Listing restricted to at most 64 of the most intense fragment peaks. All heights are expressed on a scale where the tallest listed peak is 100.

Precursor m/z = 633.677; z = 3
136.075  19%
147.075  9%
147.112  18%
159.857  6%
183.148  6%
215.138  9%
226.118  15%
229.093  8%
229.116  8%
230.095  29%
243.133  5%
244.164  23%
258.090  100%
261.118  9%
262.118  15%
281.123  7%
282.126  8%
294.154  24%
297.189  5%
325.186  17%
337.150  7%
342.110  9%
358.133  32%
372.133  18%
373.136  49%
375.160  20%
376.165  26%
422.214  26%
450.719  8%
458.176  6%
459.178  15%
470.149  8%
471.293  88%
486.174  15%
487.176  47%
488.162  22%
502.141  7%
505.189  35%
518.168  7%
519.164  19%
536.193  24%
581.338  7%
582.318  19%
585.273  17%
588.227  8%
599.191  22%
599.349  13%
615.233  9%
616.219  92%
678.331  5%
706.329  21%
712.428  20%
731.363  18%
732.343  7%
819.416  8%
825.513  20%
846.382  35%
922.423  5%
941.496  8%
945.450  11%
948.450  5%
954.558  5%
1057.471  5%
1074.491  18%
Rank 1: VH[+57.0215]QYFNVELIQPGAVK (0.40); or [+57.0215]-VHQYFNVELIQPGAVK (0.30)
The doubt is over which residue is modified.
Neutral mass: 1898.009 Da
Peak annotations under the best match: y5 (471.29); b6 (846.38); b3 (422.21); b2 (294.15); y8 (825.51); y7 (712.43); imm Y (136.08); y6-NH3 (582.32); y1 (147.11); b8 (1074.49); int. PGAV (325.19); b4 (585.27); int. PGA (226.12); y6 (599.35); b7 (945.45); b5 (732.34); y9 (954.56); b8-NH3 (1057.47)

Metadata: Derived from Homo sapiens. Conditions of this sample: material: cerebrospinal fluid. Digestion protease: trypsin. The measurements were made on Q Exactive. Peaks come from MaxQuant's processed lists, in which most multiply charged fragments are given as 1+.